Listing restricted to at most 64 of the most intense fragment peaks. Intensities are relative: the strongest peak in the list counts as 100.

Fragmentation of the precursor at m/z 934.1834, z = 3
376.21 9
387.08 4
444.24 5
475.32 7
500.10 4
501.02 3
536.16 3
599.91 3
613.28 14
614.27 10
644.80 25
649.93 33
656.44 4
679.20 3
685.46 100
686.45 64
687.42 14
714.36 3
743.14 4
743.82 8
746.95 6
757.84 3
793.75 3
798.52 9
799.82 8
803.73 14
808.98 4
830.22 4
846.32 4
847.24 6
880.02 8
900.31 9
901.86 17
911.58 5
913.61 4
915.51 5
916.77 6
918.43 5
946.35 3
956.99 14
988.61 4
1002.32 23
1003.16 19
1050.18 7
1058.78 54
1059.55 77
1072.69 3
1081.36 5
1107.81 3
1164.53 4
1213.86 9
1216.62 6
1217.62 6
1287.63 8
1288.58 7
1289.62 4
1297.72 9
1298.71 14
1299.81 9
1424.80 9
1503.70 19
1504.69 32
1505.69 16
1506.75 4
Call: [+229.1629]-TVLIDESTQASEPEC[+57.0215]LIPIVK[+229.1629] (very high, 99%)
Error: -2.2 ppm | Bonds covered: 9 of 20 | Precursor neutral mass: 2799.528 Da | Order taken from the database: T1-I4, D5-Q9, S11-E12, P13-C15, P18-I19
Peaks accounted for: 376.21: y1, 475.32: y2, 685.46: y4, 798.52: y5, 911.58: y6, 1297.72: y9, 656.44: b4, 1216.62: b9, 1287.63: b10, 644.80: b10++, 1503.70: b12, 1002.32: b16++, 1058.78: b17++, 1288.58: b10 isotope

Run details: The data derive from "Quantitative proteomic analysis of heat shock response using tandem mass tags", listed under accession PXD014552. The material is from Saccharomyces cerevisiae. Experimental condition: run type: fraction series; method: TMT 2-plex, multinotch SPS-MS3, Orbitrap Fusion; fraction: super-fraction 4. MS2 resolution: low (0.5 m/z tolerance).